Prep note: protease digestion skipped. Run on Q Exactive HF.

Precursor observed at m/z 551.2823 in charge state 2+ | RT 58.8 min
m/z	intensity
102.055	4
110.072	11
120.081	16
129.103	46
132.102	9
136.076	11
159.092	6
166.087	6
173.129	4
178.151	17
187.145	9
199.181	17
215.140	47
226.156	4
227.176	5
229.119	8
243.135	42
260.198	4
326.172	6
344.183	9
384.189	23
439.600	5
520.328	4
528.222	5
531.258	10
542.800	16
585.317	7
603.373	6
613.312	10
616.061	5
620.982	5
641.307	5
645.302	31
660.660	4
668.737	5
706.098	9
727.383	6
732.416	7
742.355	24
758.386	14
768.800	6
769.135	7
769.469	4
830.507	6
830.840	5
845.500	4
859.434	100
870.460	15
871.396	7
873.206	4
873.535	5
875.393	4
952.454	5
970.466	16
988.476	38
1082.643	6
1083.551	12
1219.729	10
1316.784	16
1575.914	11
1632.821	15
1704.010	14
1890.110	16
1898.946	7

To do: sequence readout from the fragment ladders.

Neutral mass 1100.550 Da (precursor m/z 551.2823, 2+).

y series read C-terminus first; origin at water plus a proton (19.018):
y? 384.189: +365.171 = an open gap
y? 531.258: +147.069 = F
y? 645.302: +114.044 = N
y? 758.386: +113.084 = L/I
y? 859.434: +101.048 = T
y? 988.476: +129.042 = E
Last y ion to whole peptide (MH+): 113.08 = L/I

b ions: N-terminus first, starting mass one proton (1.007):
b2 243.135: +242.128 = maybe E + L/I, or K + N; order not shown
b3 344.183: +101.048 = T

So far the sequence reads LETLNF(365.171 Da), with masses in place of the unread parts. L is written for L/I.

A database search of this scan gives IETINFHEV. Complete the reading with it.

The gap of 365.171 is HEV, calculated 365.170.
Whole peptide: calculated 1100.550 Da, measured 1100.550.

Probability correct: 99%
Peak labels: Imm-E 102.055; Imm-H 110.072; Imm-F 120.081; a2 215.140; y2-H2O 229.119; b2 243.135; b3-H2O 326.172; b3 344.183; y3 384.189; internal-NFHE 528.222; y4 531.258; y5 645.302; y6 758.386; y7 859.434; y8-H2O 970.466; y8 988.476